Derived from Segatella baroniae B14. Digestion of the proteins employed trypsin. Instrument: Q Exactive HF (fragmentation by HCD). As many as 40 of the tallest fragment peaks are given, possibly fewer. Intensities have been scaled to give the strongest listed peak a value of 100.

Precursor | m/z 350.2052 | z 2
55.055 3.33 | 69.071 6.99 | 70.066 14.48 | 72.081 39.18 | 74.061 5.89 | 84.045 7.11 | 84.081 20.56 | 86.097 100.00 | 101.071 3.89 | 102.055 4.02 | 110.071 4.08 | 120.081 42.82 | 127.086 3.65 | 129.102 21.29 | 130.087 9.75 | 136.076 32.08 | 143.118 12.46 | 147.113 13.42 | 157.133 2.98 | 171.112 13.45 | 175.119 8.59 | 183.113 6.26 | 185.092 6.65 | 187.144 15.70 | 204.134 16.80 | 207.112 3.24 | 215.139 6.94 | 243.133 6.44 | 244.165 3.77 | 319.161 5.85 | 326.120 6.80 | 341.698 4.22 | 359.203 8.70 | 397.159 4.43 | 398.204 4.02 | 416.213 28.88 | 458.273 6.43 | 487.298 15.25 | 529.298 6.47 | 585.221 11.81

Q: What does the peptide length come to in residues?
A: Residues: 7.

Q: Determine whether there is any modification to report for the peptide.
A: No, none.

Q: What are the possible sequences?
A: {"VAIPDGK": "99%"}

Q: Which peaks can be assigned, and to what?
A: {"147.113": "y1 +K", "204.134": "y2 +G", "319.161": "y3 +D", "416.213": "y4 +P", "529.298": "y5 +I", "171.112": "b2 +VA", "129.102": "y1-H2O", "130.087": "y1-NH3", "398.204": "y4-H2O", "143.118": "a2", "70.066": "P immonium", "72.081": "V immonium", "84.081": "K-NH3 immonium", "86.097": "L/I immonium"}

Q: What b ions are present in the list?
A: b2.